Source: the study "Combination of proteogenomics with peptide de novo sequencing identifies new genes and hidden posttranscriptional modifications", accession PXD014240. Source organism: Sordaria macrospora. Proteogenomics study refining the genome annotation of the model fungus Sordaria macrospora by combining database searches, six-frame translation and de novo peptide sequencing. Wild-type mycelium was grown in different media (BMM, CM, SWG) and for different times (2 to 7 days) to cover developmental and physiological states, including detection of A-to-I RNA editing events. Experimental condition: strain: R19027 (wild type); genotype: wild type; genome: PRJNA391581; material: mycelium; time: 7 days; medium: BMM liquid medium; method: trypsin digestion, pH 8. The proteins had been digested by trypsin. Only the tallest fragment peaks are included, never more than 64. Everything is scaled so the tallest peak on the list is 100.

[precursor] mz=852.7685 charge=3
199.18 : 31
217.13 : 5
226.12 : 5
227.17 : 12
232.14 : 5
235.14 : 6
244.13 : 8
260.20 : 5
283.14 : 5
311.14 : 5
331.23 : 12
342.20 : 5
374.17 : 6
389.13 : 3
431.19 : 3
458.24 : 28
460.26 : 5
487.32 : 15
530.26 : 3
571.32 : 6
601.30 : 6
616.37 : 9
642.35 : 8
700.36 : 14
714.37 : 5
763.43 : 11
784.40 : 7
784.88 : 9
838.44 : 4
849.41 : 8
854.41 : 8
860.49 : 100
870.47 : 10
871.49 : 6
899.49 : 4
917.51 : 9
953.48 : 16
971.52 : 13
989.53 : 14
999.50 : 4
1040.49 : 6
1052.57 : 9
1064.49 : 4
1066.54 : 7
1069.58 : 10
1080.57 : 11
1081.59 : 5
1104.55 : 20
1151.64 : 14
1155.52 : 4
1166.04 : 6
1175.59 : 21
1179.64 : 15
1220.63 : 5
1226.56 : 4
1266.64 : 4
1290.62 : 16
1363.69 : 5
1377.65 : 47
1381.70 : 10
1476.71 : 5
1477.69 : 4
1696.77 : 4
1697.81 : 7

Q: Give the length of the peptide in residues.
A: Peptide length = 23 residues.

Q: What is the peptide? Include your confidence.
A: LLDKGDKFYVSDADEPFEGVALK
Confidence: very high
Other candidates: none close

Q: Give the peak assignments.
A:
a2 199.18
b2 227.17
int. DK 244.13
y2 260.20
int. FY-CO 283.14
int. FY 311.14
y3 331.23
b3 342.20
int. EPF 374.17
int. SDAD 389.13
int. PFEG 431.19
y5 487.32
int. PFEGV 530.26
int. PFEGVA 601.30
y6 616.37
b6 642.35
y7 763.43
y8 860.49
b8-H2O 899.49
b8 917.51
y9-H2O 971.52
y9 989.53
b9 1080.57
y10 1104.55
a10 1151.64
y11 1175.59
b10 1179.64
y12 1290.62
b12-H2O 1363.69
y13 1377.65
b12 1381.70
y14 1476.71

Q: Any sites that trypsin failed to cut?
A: Missed cleavages: 2; C-terminal to K4 and K7.

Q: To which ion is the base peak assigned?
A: m/z 860.49 represents y8, namely the last 8 residues (PFEGVALK), charge 1+.

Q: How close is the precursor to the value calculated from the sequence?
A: Error +1.6 ppm vs. calculated m/z 852.7671.